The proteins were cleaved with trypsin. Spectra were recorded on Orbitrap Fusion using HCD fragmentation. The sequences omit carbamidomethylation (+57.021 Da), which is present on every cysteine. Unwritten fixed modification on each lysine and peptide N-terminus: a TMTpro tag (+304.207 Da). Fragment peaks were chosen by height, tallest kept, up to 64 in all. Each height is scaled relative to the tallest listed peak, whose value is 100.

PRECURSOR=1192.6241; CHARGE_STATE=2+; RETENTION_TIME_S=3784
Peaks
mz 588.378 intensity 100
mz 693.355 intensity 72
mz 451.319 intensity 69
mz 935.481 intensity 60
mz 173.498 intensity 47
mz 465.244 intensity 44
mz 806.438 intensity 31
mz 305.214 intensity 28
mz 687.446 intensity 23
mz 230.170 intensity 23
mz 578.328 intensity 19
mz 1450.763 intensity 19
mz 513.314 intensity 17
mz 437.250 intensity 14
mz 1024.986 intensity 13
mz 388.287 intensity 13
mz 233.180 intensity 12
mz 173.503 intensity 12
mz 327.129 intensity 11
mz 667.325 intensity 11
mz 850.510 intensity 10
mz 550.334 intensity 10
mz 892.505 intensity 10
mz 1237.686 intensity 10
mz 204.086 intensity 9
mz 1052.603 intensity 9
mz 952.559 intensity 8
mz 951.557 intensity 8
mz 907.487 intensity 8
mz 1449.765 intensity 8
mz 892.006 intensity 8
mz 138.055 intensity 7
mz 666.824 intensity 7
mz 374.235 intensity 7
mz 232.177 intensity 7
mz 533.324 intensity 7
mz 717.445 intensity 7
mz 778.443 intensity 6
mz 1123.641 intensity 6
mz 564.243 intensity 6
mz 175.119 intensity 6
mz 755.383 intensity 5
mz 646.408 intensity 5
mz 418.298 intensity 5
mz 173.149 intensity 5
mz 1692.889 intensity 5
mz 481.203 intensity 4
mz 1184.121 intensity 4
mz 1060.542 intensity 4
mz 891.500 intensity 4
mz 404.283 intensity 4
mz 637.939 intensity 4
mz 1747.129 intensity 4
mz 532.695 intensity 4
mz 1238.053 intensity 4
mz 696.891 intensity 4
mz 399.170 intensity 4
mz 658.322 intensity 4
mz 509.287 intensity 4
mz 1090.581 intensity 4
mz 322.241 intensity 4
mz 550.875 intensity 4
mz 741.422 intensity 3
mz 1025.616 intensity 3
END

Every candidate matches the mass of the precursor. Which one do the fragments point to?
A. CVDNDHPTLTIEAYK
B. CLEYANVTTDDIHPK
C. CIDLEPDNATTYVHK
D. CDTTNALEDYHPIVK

Option C, CIDLEPDNATTYVHK. b and y ions that find a matching peak: 2 for A, 3 for B, 14 for C and 2 for D.

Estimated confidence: 99%
Fragment matches: whole tag 305.214 | PDN internal 327.129 | a1 437.250 | y1 451.319 | b1 465.244 | a2 550.334 | b2 578.328 | y2 588.378 | y3 687.446 | b3 693.355 | a4 778.443 | b4 806.438 | y4 850.510 | a5 907.487 | b5 935.481 | y5 951.557 | y5 13C 952.559 | y6 1052.603 | y7 1123.641 | y8 1237.686 | y10 1449.765